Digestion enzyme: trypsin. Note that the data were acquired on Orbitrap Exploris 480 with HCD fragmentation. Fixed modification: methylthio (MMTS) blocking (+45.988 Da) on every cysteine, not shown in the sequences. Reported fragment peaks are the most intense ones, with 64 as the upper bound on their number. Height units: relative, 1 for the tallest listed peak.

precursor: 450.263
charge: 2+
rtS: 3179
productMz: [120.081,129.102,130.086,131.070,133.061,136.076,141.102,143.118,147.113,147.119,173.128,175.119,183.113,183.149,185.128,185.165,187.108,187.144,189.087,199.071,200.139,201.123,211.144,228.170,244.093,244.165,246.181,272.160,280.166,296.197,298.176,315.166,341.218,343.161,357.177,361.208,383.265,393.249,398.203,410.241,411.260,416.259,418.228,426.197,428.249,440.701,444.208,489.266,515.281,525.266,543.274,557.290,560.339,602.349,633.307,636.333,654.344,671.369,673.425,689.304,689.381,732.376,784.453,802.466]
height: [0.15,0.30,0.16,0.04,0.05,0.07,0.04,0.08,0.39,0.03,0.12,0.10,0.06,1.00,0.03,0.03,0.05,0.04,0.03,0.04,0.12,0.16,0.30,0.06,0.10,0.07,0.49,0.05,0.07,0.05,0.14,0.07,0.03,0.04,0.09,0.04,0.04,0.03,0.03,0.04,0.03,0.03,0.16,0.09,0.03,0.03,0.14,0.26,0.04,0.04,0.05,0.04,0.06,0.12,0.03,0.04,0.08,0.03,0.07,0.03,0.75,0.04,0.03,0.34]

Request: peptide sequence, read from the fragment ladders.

Precursor m/z 450.263 at 2+ works out to 898.511 Da neutral mass.

y series, read from the C-terminus, beginning at water plus a proton (19.018):
y1 147.113: +128.095 = K
y2 246.181: +99.068 = V
y3 361.208: +115.027 = D
y4 418.228: +57.020 = G
y5 489.266: +71.038 = A
y6 602.349: +113.083 = L/I
y7 689.381: +87.032 = S
y8 802.466: +113.085 = L/I
Last y -> MH+ (whole peptide): 97.05 = P

b ions: N-terminus first, starting mass one proton (1.007):
b2 211.144: +210.137 = a gap (could be L/I + P, in either order)
b3 298.176: +87.032 = S
b4 411.260: +113.084 = L/I
b? 654.344: +243.084 = a gap (could be D + Q, or E + N, or G + W, in either order)
End of the b ladder to MH+ - H2O: 227.16 = a gap (could be K + V, in either order)

Peptide matched to the spectrum: PLSLAGDVK, computed mass 898.512 Da. The steps do not tell L from I, so the letters chosen there are not shown by the ladders.

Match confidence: secure, 99%
Annotated peaks: 129.102: y1-H2O, 130.086: y1-NH3, 147.113: y1, 173.128: int LS-CO, 183.113: int LS-H2O, 183.149: a2, 185.128: int LA, 201.123: int LS, 211.144: b2, 228.170: y2-H2O, 244.093: int AGD, 246.181: y2, 272.160: int SLA, 280.166: b3-H2O, 298.176: b3, 343.161: int AGDV, 357.177: int LAGD, 361.208: y3, 383.265: a4, 393.249: b4-H2O, 411.260: b4, 418.228: y4, 489.266: y5, 602.349: y6, 636.333: b7-H2O, 654.344: b7, 671.369: y7-H2O, 689.381: y7, 784.453: y8-H2O, 802.466: y8